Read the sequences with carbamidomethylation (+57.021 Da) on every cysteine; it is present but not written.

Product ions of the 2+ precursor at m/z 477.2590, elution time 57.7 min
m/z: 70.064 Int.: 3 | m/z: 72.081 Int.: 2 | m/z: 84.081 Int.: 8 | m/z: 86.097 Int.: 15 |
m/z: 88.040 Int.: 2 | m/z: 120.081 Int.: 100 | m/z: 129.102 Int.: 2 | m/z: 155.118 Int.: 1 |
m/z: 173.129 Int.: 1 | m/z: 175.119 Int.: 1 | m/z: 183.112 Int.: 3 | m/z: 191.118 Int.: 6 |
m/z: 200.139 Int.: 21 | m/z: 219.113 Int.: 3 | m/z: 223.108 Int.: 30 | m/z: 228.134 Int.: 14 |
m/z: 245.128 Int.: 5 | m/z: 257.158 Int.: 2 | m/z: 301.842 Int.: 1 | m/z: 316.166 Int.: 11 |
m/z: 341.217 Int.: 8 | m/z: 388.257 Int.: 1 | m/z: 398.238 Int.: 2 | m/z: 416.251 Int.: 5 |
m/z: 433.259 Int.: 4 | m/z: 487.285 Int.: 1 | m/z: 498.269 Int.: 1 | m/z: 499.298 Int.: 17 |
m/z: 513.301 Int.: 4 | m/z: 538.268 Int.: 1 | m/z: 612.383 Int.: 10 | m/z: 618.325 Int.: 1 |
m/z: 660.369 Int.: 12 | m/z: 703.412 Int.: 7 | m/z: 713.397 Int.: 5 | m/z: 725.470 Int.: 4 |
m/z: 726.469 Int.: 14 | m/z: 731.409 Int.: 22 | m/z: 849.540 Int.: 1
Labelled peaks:
223.11,y(2)
538.27,y(5)
416.25,b(4)
513.30,b(5)
257.16,b(5)++
660.37,b(6)
731.41,b(7)
398.24,b(4)-H2O
713.40,b(7)-H2O
388.26,a(4)
703.41,a(7)
191.12,internal-FA-CO
219.11,internal-FA
245.13,internal-PF
316.17,internal-PFA
70.06,imm. P
84.08,imm. K-NH3
86.10,imm. L/I
120.08,imm. F
Match: KSSLPFAFG
Estimated confidence: 95%
Close rivals: none
Modifications: none; Chemical formula: C46H68N10O12; Calculated mass: 952.5018 Da; Precursor mass error: +1.7 ppm; Explained intensity: 69%; Protein match: PH domain-containing protein (SMACR_00211, A0A8S9A1B3); Protein's organism: Sordaria macrospora; Peptide ends: one end was not made by the enzyme

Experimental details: This sample is of Sordaria macrospora origin. Experimental condition: strain: R19027 (wild type); genotype: wild type; genome: PRJNA391581; material: mycelium; time: 7 days; medium: BMM liquid medium; method: trypsin digestion, pH 8. The sample was digested using trypsin.